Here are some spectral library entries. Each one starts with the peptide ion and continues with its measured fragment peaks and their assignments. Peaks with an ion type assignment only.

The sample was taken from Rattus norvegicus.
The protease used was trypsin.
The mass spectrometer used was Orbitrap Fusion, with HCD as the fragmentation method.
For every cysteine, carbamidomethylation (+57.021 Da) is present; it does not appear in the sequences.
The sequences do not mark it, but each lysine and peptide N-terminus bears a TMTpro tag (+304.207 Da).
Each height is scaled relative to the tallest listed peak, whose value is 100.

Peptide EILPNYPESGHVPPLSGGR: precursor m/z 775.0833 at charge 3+
136.076 24 imm Y
175.119 8 y1
195.088 6 int. GH
212.103 17 int. PN
282.120 6 int. SGH
305.214 10 whole tag
375.166 5 int. PNY
406.261 5 a1
434.256 32 b1
508.215 10 int. PESGH
519.345 5 a2
547.341 49 b2
586.331 8 y6
632.429 5 a3
660.425 71 b3
665.372 8 y7-H2O
666.354 10 y7-NH3
683.383 100 y7
782.452 15 y8
871.521 17 b5
1034.584 14 b6
1063.562 7 y11
1289.658 10 y13
1663.816 5 y16
Confidence: almost certain

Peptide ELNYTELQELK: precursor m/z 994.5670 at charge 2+
136.076 8 imm Y
305.214 42 whole tag
406.262 28 a1
434.257 96 b1
451.320 100 y1
519.346 10 a2
547.341 33 b2
564.404 41 y2
633.389 8 a3
661.384 61 b3
675.437 8 y3-H2O
693.447 25 y3
796.452 20 a4
804.478 11 y4-NH3
821.505 14 y4
824.447 32 b4
907.483 11 b5-H2O
925.497 13 b5
934.589 13 y5
1026.542 8 a6
1036.526 10 b6-H2O
1054.537 38 b6
1139.623 6 a7
1164.682 6 y7
1167.621 23 b7
1295.680 13 b8
1424.718 13 b9
Confidence: almost certain